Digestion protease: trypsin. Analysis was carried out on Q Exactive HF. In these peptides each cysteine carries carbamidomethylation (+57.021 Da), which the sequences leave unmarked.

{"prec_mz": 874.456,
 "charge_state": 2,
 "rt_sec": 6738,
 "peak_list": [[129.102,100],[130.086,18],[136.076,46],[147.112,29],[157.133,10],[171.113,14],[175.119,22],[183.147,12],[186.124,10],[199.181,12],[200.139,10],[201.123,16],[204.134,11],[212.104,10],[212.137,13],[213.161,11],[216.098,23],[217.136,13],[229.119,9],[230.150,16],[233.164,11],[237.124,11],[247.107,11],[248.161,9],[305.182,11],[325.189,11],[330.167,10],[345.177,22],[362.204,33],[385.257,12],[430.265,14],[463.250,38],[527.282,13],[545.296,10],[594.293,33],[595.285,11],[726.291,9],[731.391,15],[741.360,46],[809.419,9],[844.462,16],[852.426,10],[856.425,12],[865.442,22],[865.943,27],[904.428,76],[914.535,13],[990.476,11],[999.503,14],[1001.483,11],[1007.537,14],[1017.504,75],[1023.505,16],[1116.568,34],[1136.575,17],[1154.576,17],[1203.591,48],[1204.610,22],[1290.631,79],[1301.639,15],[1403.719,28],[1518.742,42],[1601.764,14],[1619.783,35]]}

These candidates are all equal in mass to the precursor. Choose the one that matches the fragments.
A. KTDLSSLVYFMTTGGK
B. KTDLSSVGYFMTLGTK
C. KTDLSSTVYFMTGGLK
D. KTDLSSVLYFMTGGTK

D: KTDLSSVLYFMTGGTK. Per candidate, the matched b and y ions number 19 for A, 15 for B, 11 for C and 22 for D.

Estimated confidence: very likely, 90%
Peak assignments:
129.10: y1-H2O
1290.63: y12
904.43: y8
1017.50: y9
1203.59: y11
741.36: y7
136.08: Y immonium
1518.74: y14
463.25: y5
1619.78: y15
1116.57: y10
594.29: y6
362.20: y4
147.11: y1
1403.72: y13
865.94: p-NH3++
216.10: internal-TGG
345.18: b3
865.44: p-H2O++
130.09: y1-NH3
230.15: b2
844.46: b8
201.12: internal-LS
731.39: b7
1601.76: b15
999.50: y9-H2O
1007.54: b9
527.28: b5-H2O
212.14: b2-H2O
305.18: y3
213.16: internal-VL
545.30: b5
330.17: internal-TDL
248.16: y2
229.12: internal-DL